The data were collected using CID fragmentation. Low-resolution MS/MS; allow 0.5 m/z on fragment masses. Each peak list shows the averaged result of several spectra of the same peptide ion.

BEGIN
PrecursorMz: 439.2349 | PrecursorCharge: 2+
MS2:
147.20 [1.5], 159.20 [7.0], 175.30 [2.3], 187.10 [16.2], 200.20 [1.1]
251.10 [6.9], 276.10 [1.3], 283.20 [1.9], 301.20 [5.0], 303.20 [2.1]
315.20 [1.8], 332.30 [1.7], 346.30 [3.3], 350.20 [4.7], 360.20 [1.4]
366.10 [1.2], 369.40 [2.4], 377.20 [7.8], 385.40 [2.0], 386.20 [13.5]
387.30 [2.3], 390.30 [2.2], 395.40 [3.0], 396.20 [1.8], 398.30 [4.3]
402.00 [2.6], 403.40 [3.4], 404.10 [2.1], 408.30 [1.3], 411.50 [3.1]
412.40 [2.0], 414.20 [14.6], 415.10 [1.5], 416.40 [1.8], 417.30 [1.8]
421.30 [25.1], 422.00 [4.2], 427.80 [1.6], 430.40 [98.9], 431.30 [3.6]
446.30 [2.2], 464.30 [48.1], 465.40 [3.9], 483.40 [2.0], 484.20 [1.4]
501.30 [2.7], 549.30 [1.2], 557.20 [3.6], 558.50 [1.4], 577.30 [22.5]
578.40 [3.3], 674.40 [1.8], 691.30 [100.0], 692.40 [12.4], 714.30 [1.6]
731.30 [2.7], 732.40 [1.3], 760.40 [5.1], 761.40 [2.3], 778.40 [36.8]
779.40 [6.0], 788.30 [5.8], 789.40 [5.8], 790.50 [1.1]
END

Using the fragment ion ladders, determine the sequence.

Neutral mass 876.455 Da (precursor m/z 439.2349, 2+).

y ladder (C-terminus first), start = water + proton (19.018):
y 377.20: +358.18 = a stretch that the mass alone does not identify
y 464.30: +87.10 = S
y 577.30: +113.00 = L/I
y 691.30: +114.00 = N
y 778.40: +87.10 = S
From the final y ion to the full peptide (MH+): 99.06 = V

b fragments, read from the N-terminus, starting with one proton (1.007):
b 187.10: +186.09 = a gap that could be W, or A + D, or E + G, or S + V
b 301.20: +114.10 = N
b 414.20: +113.00 = L/I
b 501.30: +87.10 = S
b 731.30: +230.00 = a gap that could be D + D, or E + T, or M + V
Taking water and the last b ion from MH+ leaves 128.15 = K/Q

Combined: VSNLS{230.00}(K/Q). These steps give only the mass of each gap. L = Leu or Ile.

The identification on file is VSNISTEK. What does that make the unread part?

230.00 Da is TE, whose residues add up to 230.090.
Calculated mass 876.455 Da; observed 876.455 Da.

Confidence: 0.99
Interpreted peaks: y6 at 691.30, prec-H2O++ at 430.40, y4 at 464.30, y7 at 778.40, y5 at 577.30, b2 at 187.10, b4 at 414.20, a4 at 386.20, y6 iso1 at 692.40, y3 at 377.20, a2 at 159.20, y7 iso1 at 779.40, y7-H2O at 760.40, b3 at 301.20, y4 iso1 at 465.40, y6++ at 346.30, y5 iso1 at 578.40, b5 at 501.30, b7 at 731.30, y4-H2O at 446.30, b4 iso1 at 415.10, b7 iso1 at 732.40